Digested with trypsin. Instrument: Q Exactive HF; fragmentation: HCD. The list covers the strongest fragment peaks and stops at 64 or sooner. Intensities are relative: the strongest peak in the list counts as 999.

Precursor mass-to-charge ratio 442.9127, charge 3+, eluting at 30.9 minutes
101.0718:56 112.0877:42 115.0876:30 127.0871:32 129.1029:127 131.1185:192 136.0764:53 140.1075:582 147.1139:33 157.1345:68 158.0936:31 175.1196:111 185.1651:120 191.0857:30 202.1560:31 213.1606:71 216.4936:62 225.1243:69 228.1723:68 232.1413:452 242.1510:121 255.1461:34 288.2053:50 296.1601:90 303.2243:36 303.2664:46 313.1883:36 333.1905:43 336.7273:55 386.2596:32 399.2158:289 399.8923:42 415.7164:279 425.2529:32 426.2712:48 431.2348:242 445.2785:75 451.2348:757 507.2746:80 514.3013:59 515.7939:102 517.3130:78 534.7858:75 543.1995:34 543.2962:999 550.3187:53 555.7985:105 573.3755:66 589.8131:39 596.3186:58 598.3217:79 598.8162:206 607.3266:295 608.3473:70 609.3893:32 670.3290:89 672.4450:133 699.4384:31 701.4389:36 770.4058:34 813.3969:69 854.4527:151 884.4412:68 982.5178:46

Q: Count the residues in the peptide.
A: Peptide length = 12 residues.

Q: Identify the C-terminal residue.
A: Residue: arginine (R).

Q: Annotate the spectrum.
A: 175.1196: y1 +R; 232.1413: y2 +G; 415.7164: y8++; 451.2348: y9++ +A; 543.2962: y10++ +K(prop); 607.3266: y11++ +Q; 242.1510: b2 +IQ; 426.2712: b3 +K(prop); 158.0936: y1-NH3; 813.3969: y8-NH3; 884.4412: y9-NH3; 534.7858: y10-NH3++; 598.3217: y11-H2O++; 598.8162: y11-NH3++; 225.1243: b2-NH3; 313.1883: int QK(prop); 101.0718: immonium Q; 112.0877: immonium R-NH3

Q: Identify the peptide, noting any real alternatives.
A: IQK(prop)AGGNVRDGR (0.90)

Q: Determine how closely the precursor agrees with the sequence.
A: m/z (calc) = 442.9127; error = -0.1 ppm.

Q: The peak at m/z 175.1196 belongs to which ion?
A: The ion at m/z 175.1196 is y1, corresponding to the last residue (R), charge 1+.

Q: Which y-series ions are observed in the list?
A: y1, y2, y8, y9, y10 and y11.

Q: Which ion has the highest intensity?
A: You are looking at y10++ at m/z 543.2962, which corresponds to the last 10 residues (KAGGNVRDGR), charge 2+.